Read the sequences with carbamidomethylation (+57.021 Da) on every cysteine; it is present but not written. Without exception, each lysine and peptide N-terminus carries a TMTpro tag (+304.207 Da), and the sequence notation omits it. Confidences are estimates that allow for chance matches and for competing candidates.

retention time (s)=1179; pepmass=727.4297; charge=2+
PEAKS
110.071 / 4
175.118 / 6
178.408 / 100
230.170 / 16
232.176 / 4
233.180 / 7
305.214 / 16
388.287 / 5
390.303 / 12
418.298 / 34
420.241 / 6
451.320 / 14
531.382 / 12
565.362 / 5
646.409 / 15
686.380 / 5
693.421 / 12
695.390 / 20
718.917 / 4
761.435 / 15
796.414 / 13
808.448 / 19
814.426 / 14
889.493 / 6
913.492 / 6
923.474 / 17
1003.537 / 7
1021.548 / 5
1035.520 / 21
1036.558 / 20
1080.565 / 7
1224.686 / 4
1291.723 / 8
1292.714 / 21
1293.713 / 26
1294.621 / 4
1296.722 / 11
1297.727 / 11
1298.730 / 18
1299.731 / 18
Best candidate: ILN[Deamidated]DQNK
Probability: 0.99
Next best: none close
Formula: C51[13C]14H110N12[15N]4O20
Bonds covered: 6 of 6
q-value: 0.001
Protein match: Kinectin (KTN1, Q86UP2)
Location: 702-708
Neutral mass: 1452.845 Da
Ion assignments: 305.214 is intact tag, 390.303 is a1, 418.298 is b1, 451.320 is y1, 531.382 is b2, 565.362 is y2, 646.409 is b3, 693.421 is y3, 718.917 is precursor-NH3²⁺, 761.435 is b4, 808.448 is y4, 889.493 is b5, 923.474 is y5, 1003.537 is b6, 1036.558 is y6

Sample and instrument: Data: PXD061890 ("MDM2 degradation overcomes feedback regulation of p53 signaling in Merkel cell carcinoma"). The sample was sourced from Homo sapiens. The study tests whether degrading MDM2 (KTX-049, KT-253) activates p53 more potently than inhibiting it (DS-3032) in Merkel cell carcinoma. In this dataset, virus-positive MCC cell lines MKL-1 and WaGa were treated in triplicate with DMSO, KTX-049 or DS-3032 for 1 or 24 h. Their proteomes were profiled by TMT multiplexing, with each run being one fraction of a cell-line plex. Proteins were proteolysed with trypsin. The fragmentation method was HCD, and the measurements were made on Orbitrap Fusion Lumos.